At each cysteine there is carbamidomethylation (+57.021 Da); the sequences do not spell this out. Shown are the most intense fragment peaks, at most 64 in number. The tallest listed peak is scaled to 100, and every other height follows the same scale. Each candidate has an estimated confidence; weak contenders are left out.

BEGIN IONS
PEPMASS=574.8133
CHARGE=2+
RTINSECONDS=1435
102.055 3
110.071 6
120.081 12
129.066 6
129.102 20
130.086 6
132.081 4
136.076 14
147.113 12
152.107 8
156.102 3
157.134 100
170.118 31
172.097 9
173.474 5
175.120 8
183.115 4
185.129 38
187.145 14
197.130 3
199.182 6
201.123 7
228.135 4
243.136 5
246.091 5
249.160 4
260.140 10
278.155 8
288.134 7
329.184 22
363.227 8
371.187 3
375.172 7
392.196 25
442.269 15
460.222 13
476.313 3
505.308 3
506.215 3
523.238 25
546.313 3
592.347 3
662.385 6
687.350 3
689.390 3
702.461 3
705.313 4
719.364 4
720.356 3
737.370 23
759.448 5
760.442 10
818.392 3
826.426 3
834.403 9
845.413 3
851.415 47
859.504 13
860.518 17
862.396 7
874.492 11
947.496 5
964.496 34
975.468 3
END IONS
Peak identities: y1 +K (147.11); y2 +M (278.16); y3 +N (392.20); y4 +M (523.24); y5 +K[+86.0368] (737.37); y6 +N (851.42); y7 +I (964.50); b2 +AI (185.13); y1-H2O (129.10); y1-NH3 (130.09); y3-NH3 (375.17); y4-NH3 (506.22); a2 (157.13); internal IN (228.14); internal MN (246.09); internal NK[+86.0368] (329.18); internal INK[+86.0368] (442.27); internal NK[+86.0368]M (460.22)
Proposed peptide: AIINK[+86.0368]MNMK
P(correct): 90%
Modified residues: hydroxyisobutyrylation on K5
Formula: C49H89N13O14S2
Theoretical neutral mass: 1147.6093 Da
Mass error: +2.4 ppm
Intensity explained: 57%
Bond coverage: 7 of 8
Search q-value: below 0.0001
Protein match: Medium-chain acyl-CoA ligase ACSF2, mitochondrial (Acsf2, Q8VCW8)
Protein's organism: Mus musculus
Measured neutral mass: 1147.612 Da

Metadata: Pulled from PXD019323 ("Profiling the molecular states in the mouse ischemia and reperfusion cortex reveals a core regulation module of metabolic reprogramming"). Sample from Mus musculus. Enzymatic digestion was performed using trypsin. The instrument was Q Exactive Plus, and the fragmentation method was HCD.